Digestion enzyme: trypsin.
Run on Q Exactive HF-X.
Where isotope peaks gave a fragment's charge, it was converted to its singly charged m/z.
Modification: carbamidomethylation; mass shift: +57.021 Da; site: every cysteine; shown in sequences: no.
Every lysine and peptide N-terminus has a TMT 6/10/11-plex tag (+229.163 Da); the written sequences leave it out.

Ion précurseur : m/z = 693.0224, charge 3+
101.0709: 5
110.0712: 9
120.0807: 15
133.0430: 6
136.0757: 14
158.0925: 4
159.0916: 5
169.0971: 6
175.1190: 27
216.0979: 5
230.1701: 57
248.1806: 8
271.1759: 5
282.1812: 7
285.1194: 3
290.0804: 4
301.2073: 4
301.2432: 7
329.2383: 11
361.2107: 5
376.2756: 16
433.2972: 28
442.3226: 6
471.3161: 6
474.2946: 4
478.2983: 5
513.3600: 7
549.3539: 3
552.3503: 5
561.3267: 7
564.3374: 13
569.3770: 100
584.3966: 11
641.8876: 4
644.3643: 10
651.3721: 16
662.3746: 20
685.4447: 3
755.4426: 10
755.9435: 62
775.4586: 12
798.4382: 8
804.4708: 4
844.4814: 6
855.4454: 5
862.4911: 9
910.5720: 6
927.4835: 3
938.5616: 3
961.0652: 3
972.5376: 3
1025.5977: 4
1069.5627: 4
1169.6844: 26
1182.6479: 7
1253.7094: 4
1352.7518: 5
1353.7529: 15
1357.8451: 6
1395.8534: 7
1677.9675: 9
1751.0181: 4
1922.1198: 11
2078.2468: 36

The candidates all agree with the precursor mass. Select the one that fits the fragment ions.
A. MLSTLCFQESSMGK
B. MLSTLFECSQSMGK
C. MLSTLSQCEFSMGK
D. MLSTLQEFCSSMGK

Option: C; peptide: MLSTLSQCEFSMGK.

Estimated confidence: secure, 99%
Explained peaks:
y1: 376.2756
y2: 433.2972
y3: 564.3374
y4: 651.3721
y5: 798.4382
y6: 927.4835
b1: 361.2107
b2: 474.2946
b3: 561.3267
b4: 662.3746
b5: 775.4586
b6: 862.4911
b4-H2O: 644.3643
b6-H2O: 844.4814
b7-H2O: 972.5376
Q immonium: 101.0709
F immonium: 120.0807
C(cam) immonium: 133.0430
tag ion: 230.1701